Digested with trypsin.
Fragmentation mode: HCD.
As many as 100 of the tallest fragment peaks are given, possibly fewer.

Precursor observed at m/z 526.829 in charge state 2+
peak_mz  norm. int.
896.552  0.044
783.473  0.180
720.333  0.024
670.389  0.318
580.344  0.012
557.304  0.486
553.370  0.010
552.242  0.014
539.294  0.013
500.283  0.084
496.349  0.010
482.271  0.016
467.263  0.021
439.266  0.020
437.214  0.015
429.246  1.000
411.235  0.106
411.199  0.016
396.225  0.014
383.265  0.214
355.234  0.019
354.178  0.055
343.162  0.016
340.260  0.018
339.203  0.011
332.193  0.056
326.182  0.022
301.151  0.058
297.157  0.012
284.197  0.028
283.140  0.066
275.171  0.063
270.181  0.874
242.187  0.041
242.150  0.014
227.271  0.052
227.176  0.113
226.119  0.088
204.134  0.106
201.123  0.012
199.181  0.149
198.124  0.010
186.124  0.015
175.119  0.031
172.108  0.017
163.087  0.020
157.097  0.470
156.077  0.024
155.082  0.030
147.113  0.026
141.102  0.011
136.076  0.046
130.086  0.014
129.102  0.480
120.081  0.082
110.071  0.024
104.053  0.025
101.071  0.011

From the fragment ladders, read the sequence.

The precursor ion at m/z 526.829 carries charge 2+, so its neutral mass is 1051.643 Da.

y ladder, read from the C-terminal end, beginning with water plus a proton (19.018):
y1 147.113: +128.095 = K
y2 204.134: +57.021 = G
y3 275.171: +71.037 = A
y4 332.193: +57.022 = G
y5 429.246: +97.053 = P
y6 500.283: +71.037 = A
y7 557.304: +57.021 = G
y8 670.389: +113.085 = L/I
y9 783.473: +113.084 = L/I
y10 896.552: +113.079 = L/I
Going from the last y ion to the whole peptide (MH+): 156.10 = possibly R, or G + V (order not shown)

b series from the N-terminal end, starting value H+ (1.007):
b? 157.097: +156.090 = possibly R, or G + V (order not shown)
b? 270.181: +113.084 = L/I
b? 383.265: +113.084 = L/I
b? 496.349: +113.084 = L/I
b? 553.370: +57.021 = G

These steps get as far as <gap 156.090>LLLGAPGAGK, leaving the gaps open. L = Leu or Ile.

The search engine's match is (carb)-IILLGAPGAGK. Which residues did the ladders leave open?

156.090: (carb)-I, 156.090 by calculation
Its calculated mass is 1051.639 Da, and the precursor gives 1051.643.

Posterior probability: 90%
Peak annotations: 129.102: a1, 130.086: y1-17, 147.113: y1, 155.082: internal-PG, 157.097: b1, 186.124: y2-18, 199.181: internal-IL-28, 204.134: y2, 226.119: internal-GAP, 227.176: internal-IL, 242.150: internal-LGA, 242.187: a2, 270.181: b2, 275.171: y3, 283.140: internal-GAPG, 284.197: internal-LLG, 297.157: internal-APGA, 332.193: y4, 339.203: internal-LGAP, 340.260: internal-ILL, 355.234: internal-LLGA, 383.265: b3, 429.246: y5, 496.349: b4, 500.283: y6, 553.370: b5, 557.304: y7, 670.389: y8, 783.473: y9, 896.552: y10